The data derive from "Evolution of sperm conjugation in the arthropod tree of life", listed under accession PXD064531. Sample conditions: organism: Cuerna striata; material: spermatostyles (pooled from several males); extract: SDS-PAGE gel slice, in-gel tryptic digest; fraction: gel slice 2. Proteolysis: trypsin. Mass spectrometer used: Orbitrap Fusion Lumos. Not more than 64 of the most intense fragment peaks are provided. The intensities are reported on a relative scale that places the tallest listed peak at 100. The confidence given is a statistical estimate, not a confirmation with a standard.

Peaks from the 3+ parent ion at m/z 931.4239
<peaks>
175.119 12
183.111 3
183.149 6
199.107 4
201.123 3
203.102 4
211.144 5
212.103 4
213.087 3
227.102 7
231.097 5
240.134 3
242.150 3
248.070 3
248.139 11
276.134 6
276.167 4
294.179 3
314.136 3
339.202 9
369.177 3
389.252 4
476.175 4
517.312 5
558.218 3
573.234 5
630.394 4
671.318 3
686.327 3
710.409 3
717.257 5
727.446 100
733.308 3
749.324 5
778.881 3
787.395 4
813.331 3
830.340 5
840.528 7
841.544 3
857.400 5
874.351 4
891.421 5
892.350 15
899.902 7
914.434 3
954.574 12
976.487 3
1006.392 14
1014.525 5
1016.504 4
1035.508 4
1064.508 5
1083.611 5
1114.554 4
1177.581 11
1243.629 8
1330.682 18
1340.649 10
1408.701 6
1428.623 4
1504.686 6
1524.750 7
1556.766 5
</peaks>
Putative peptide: none found
Measured neutral mass: 2791.250 Da